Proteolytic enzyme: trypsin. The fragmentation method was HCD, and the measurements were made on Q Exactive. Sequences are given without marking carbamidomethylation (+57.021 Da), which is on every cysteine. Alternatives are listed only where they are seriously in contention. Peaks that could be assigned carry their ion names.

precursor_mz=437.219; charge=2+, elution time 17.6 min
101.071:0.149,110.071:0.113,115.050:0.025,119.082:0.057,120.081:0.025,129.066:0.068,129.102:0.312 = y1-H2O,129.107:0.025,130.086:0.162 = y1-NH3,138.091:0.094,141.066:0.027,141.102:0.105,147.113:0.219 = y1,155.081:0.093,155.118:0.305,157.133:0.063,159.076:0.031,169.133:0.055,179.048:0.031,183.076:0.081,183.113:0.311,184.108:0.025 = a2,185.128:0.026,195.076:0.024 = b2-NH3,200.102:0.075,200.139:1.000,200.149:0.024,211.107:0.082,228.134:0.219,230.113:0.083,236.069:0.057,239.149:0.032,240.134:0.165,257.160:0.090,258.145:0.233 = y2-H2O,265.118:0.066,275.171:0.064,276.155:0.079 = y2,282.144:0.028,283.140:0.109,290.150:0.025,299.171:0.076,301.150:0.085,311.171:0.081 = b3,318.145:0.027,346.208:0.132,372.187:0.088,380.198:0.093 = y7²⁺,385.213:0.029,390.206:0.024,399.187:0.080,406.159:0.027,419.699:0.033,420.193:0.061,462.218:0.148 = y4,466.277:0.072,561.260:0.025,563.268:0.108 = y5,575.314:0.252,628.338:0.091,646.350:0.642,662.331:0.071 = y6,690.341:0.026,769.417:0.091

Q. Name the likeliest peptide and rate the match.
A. NPVTGEEK - 99%
Looks chimeric with: NLATQAQK, charge 2, m/z 437.24; its peaks: b2 228.134; y2 275.171; b3 299.171; y3 346.208; y5 575.314; y6 646.350